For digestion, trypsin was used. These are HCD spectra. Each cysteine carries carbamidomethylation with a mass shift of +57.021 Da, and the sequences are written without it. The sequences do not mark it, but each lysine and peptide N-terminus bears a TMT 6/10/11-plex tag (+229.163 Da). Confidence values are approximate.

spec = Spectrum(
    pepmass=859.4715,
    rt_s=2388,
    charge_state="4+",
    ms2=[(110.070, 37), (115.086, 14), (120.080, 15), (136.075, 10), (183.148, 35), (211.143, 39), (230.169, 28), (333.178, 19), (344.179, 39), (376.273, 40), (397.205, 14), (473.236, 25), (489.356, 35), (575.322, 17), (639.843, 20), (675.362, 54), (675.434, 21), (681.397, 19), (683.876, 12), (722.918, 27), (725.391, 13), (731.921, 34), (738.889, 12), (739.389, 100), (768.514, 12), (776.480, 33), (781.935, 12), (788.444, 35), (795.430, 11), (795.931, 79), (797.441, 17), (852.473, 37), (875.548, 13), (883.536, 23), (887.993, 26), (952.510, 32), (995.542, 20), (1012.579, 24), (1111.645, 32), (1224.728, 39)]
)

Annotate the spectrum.
110.070: imm. H, 230.169: cleaved tag, 376.273: y1, 489.356: y2, 575.322: b8 2+, 639.843: b9 2+, 675.362: b10 2+, 675.434: y3, 739.389: b11 2+, 776.480: y4, 795.931: b12 2+, 852.473: b13 2+, 875.548: y5, 883.536: b6, 887.993: b14 2+, 952.510: b15 2+

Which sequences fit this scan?
EVLAQLHEEAQLLAELSDQAAAVTWLK
Estimated confidence: 98%
Could also be: n/a